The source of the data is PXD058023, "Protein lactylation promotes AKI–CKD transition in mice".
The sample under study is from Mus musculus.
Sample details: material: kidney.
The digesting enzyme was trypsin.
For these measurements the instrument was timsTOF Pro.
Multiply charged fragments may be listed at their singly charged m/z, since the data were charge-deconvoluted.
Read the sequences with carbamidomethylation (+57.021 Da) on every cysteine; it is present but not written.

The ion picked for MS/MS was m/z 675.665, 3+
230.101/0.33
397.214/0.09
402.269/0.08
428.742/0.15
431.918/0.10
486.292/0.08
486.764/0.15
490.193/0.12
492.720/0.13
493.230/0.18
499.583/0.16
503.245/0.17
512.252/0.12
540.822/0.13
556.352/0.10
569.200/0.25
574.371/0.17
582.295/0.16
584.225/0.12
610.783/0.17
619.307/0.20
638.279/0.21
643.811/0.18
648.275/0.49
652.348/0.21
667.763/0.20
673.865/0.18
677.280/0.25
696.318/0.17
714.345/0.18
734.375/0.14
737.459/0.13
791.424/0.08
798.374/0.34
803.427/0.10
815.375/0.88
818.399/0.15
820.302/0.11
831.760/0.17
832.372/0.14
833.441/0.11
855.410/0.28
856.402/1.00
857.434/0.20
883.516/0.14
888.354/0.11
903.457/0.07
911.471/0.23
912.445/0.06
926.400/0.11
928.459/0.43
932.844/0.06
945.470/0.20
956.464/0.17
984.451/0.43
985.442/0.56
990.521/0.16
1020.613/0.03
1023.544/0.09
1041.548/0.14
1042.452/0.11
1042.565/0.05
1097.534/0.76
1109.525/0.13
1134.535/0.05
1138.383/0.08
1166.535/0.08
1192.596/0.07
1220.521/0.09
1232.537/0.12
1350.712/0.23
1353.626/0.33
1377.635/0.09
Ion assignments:
- y7++, 492.720
- y5+, 798.374
- b7+, 815.375
- y6+, 855.410
- b8+, 928.459
- y7+, 984.451
- b9-H2O+, 1023.544
- b9+, 1041.548
- y8+, 1097.534
- y9-H2O+, 1192.596
Top hit: TLNDELEIIEGM[Oxidation]K[hydroxyisobutyryl]FDR
Probability: 40%
Alternative assignments: nothing close